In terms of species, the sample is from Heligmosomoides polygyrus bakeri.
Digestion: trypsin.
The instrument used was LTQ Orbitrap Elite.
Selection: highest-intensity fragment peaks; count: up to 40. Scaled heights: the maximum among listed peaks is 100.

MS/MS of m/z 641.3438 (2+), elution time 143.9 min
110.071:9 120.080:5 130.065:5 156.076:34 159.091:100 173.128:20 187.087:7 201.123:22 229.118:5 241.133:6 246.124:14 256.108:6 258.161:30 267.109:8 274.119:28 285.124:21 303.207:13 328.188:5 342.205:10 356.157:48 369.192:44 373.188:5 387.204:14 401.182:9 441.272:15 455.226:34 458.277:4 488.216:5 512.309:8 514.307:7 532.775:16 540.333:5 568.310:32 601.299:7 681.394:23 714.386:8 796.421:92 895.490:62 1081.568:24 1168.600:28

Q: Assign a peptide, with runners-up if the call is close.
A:
- ISWVDLLVAEH (confidence 99%)

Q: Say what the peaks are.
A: 156.076 [y1] | 356.157 [y3] | 455.226 [y4] | 568.310 [y5] | 681.394 [y6] | 796.421 [y7] | 895.490 [y8] | 1081.568 [y9] | 1168.600 [y10] | 201.123 [b2] | 387.204 [b3] | 601.299 [b5] | 714.386 [b6] | 267.109 [y2-H2O] | 369.192 [b3-H2O] | 173.128 [a2] | 229.118 [internal DL] | 246.124 [internal SW-CO] | 256.108 [internal SW-H2O] | 274.119 [internal SW] | 328.188 [internal VDL] | 342.205 [internal DLL] | 373.188 [internal SWV] | 401.182 [internal WVD] | 441.272 [internal VDLL] | 488.216 [internal SWVD] | 110.071 [Imm-H] | 159.091 [Imm-W]

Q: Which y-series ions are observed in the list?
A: y1, y3, y4, y5, y6, y7, y8, y9 and y10.

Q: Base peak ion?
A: The signal at m/z 159.091 is annotated Imm-W: the immonium ion of tryptophan.